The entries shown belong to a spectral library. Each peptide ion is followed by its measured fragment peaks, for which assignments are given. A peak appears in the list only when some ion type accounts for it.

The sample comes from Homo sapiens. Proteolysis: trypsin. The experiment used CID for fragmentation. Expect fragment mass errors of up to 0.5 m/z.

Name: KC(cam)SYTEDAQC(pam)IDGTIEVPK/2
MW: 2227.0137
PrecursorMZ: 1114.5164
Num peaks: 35
743.64 100 y7
744.67 42 y7 M+1
769.53 14 b6
822.63 10 b14^2
858.72 26 y8
859.68 16 y8 M+1
884.55 74 b7
885.55 33 b7 M+1
943.73 13 b16^2
955.72 17 b8
971.73 19 y9
972.77 14 y9 M+1
1050.83 21 y18^2
1083.74 29 b9
1084.66 18 b9 M+1
1145.83 33 y10
1146.80 20 y10 M+1
1257.75 16 b10
1258.83 12 b10 M+1
1273.82 11 y11
1344.96 66 y12
1345.91 67 y12 M+1
1370.77 30 b11
1371.86 23 b11 M+1
1460.06 29 y13
1460.98 22 y13 M+1
1485.84 94 b12
1486.85 96 b12 M+1
1756.97 17 b15
1758.00 11 b15 M+1
1886.09 15 b16
1887.14 21 b16 M+1
1968.15 18 b17-17
1985.13 73 b17
1986.16 87 b17 M+1
Confidence in the match: good, 90%